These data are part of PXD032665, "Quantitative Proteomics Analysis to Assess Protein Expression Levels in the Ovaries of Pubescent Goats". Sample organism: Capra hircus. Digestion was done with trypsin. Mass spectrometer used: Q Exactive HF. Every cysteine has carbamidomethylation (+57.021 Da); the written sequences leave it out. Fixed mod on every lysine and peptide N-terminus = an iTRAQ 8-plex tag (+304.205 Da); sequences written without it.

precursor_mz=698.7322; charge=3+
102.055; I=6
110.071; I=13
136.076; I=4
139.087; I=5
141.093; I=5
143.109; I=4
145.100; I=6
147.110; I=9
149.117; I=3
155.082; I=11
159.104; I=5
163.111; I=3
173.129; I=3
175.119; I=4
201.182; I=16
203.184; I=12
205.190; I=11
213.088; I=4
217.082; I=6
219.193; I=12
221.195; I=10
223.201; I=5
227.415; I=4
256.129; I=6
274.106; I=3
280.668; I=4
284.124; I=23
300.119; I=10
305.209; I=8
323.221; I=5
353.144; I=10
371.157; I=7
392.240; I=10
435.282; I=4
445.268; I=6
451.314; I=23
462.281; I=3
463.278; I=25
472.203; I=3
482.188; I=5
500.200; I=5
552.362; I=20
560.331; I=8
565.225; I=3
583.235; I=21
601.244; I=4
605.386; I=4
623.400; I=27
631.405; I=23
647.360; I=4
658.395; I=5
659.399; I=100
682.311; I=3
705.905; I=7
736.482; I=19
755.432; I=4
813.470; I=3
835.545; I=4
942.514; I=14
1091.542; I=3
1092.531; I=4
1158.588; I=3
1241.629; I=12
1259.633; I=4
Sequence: SAPVPGESETVIATK
Estimated probability: 0.99
Error: -3.9 ppm | Bonds covered: 12 of 14 | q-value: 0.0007 | Order not shown by the fragments: P5-G6, S8-E9
Assignments: 659.40 = b4+, 623.40 = y3+, 463.28 = b2+, 631.41 = a4+, 451.31 = y1+, 284.12 = internal-PGE, 552.36 = y2+, 736.48 = y4+, 942.51 = b7+, 1241.63 = b10-H2O+, 155.08 = internal-PG, 392.24 = b1+, 560.33 = b3+, 305.21 = whole tag, 371.16 = internal-PGES, 102.06 = immonium E, 217.08 = internal-ES, 445.27 = b2-H2O+, 601.24 = internal-PGESET, 835.55 = y5+, 1259.63 = b10+, 435.28 = a2+, 605.39 = y3-H2O+, 1158.59 = b9+, 813.47 = b6+